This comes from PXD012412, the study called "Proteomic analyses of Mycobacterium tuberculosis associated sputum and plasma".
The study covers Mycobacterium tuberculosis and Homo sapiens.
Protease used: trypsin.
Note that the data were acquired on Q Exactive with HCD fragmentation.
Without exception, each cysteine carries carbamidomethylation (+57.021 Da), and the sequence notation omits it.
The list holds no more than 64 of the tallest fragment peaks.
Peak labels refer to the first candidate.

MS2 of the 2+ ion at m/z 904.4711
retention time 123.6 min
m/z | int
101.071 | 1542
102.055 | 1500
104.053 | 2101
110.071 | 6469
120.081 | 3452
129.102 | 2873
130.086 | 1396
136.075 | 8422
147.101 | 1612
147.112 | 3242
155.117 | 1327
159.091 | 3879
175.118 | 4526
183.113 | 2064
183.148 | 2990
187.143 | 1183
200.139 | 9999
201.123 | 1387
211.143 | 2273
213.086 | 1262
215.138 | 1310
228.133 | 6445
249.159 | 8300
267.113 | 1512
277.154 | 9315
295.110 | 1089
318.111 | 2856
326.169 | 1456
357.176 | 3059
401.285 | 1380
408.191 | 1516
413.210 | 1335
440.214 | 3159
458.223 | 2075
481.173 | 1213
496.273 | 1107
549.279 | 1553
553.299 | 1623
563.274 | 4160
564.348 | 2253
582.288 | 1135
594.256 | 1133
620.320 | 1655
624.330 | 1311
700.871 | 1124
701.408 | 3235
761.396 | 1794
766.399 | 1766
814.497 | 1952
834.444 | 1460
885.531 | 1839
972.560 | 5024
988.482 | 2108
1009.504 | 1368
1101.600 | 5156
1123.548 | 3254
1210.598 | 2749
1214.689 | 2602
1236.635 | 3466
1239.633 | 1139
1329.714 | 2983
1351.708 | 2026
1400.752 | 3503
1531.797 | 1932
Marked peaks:
175.118 → y1 +R
401.285 → y3 +IL
564.348 → y4 +Y
701.408 → y5 +H
814.497 → y6 +L
885.531 → y7 +A
972.560 → y8 +S
1101.600 → y9 +E
1214.689 → y10 +L
1329.714 → y11 +D
1400.752 → y12 +A
700.871 → y12++
1531.797 → y13 +M
766.399 → y13++
277.154 → b2 +IY
408.191 → b3 +M
594.256 → b5 +AD
249.159 → a2
295.110 → YM internal
318.111 → MAD internal
481.173 → YMAD internal
102.055 → imm(E)
104.053 → imm(M)
110.071 → imm(H)
136.075 → imm(Y)
Assignment: IYMADLESALHYILR
Assignment confidence: confident, 99%
Runners-up: none
Precursor mass error: -3.4 ppm | Explained intensity: 47% | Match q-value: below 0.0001 | Measured neutral mass: 1806.928 Da | Order not fixed by the main ion series: I1-Y2